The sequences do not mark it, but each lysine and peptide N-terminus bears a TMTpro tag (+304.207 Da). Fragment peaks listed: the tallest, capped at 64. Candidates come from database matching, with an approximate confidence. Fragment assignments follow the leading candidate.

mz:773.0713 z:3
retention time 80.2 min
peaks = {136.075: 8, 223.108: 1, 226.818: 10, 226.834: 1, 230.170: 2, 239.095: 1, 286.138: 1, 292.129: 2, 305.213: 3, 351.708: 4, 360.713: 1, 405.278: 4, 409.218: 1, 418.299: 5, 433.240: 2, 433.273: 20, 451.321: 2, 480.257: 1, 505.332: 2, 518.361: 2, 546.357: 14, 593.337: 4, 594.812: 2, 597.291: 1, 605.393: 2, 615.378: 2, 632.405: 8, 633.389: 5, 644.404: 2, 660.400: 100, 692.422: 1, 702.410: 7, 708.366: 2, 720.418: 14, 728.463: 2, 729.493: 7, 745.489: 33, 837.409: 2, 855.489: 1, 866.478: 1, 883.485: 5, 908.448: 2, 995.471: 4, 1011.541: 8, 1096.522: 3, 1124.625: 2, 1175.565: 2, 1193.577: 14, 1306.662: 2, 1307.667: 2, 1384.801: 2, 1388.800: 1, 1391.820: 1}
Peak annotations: y3 +SFR 409.218, y4 +A 480.257, y5 +L 593.337, y6 +D 708.366, y7 +E 837.409, y8 +A 908.448, y9 +S 995.471, y10 +T 1096.522, y11 +P 1193.577, y11 2+ 597.291, y12 +L 1306.662, b1 +L 418.299, b2 +S 505.332, b3 +Q 633.389, b4 +S 720.418, b5 +Y 883.485, b6 +Q 1011.541, b7 +L 1124.625, y11-H2O 1175.565, b3-H2O 615.378, b4-H2O 702.410, a3 605.393, a4 692.422, a5 855.489, internal-PTS 286.138, imm. Y 136.075, cleaved tag 305.213, y12 isotope 1307.667
Putative peptide: LSQSYQLPTSAEDLASFR
ID confidence: firm, 99%
Modified residues: only the fixed ones; Monoisotopic mass: 2316.1922 Da; Precursor error: -0.1 ppm; Backbone bonds with an ion: 15 of 17; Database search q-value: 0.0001; Source protein: Uncharacterized protein (Bd3239, Q6MIC5); Residues: 66-83; Taxon: Bdellovibrio bacteriovorus; Precursor neutral mass: 2316.192 Da; Stretches of unproven order: S16-R18

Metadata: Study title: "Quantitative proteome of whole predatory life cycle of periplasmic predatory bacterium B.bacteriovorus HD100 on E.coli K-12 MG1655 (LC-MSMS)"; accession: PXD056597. The sample is from Bdellovibrio bacteriovorus HD100. Proteolysis was carried out with trypsin. The peptides were measured on Orbitrap Fusion Lumos.